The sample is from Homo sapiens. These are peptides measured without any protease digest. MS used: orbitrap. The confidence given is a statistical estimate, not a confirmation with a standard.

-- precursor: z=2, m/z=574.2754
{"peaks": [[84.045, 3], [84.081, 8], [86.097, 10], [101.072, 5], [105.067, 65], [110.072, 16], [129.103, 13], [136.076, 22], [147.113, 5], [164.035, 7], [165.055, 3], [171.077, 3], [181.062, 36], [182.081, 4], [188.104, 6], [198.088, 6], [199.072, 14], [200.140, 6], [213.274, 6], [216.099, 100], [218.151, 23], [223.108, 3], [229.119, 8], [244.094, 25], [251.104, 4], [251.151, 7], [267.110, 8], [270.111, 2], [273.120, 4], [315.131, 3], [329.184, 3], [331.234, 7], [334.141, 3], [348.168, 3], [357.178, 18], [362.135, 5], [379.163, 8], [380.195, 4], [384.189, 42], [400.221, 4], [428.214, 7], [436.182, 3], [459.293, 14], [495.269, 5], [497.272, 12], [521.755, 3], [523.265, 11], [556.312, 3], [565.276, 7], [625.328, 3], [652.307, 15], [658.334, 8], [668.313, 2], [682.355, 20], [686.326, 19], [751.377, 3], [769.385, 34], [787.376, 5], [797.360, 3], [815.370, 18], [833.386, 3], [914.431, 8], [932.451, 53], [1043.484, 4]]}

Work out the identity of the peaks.
384.19: y3 +HEV, 497.27: y4 +L, 625.33: y5 +Q, 682.36: y6 +G, 769.39: y7 +S, 932.45: y8 +Y, 216.10: b2 +SQ, 379.16: b3 +Y, 229.12: y2-H2O, 751.38: y7-H2O, 1043.48: y9-NH3, 521.76: y9-H2O(2+), 198.09: b2-H2O, 199.07: b2-NH3, 362.14: b3-NH3, 188.10: a2, 223.11: internal YS-CO, 251.10: internal YS, 251.15: internal LH, 267.11: internal HE, 273.12: internal SGQ, 380.20: internal LHE, 436.18: internal QYSG, 84.05: imm E-H2O, 86.10: imm L/I, 101.07: imm Q, 110.07: imm H, 136.08: imm Y

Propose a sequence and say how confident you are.
SQYSGQLHEV (confident, 99%)